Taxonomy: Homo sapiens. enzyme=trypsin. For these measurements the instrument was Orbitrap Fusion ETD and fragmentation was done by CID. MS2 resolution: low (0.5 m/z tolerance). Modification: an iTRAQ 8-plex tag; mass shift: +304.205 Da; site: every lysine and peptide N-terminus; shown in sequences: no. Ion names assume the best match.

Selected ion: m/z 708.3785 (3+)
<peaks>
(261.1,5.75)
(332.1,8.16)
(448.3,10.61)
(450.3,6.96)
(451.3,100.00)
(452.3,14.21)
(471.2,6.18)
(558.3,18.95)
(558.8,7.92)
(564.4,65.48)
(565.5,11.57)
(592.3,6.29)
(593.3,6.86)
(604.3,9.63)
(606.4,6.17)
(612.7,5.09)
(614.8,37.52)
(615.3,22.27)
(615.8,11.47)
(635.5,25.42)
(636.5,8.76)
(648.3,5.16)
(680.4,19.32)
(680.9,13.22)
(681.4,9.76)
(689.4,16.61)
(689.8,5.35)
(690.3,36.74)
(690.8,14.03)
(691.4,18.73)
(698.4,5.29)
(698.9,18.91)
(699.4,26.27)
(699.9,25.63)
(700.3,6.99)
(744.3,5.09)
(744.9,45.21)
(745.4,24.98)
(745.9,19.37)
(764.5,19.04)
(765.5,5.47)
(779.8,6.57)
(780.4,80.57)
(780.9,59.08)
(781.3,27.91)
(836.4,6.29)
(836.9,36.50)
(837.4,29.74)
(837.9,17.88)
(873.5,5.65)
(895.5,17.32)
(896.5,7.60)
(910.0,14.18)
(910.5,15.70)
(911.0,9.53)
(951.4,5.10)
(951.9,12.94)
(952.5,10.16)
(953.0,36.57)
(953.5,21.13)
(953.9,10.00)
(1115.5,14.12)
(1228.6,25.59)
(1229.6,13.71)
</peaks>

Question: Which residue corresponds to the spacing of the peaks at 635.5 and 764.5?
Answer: The gap amounts to 129.0; the matching residue is glutamate (E) at residue mass 129.0.

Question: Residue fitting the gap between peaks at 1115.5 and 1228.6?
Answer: The step is 113.1; leucine or isoleucine (L/I) has residue mass 113.1 and matches it.

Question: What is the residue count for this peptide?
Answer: Number of residues: 13.

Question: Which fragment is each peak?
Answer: {"448.3": "y5++", "451.3": "y1", "452.3": "y1 M+1", "558.3": "b7++", "564.4": "y2", "565.5": "y2 M+1", "614.8": "b8++", "635.5": "y3", "636.5": "y3 M+1", "680.4": "b9++", "744.9": "b10++", "764.5": "y4", "765.5": "y4 M+1", "780.4": "b11++", "836.9": "b12++", "895.5": "y5", "896.5": "y5 M+1", "1115.5": "b7", "1228.6": "b8", "1229.6": "b8 M+1"}

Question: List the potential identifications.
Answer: SYLNM(+15.99)DAIMEAIK
Probability: 99%

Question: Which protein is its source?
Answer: Propionyl-CoA carboxylase alpha chain, mitochondrial (PCCA, P05165), residues 120 to 132.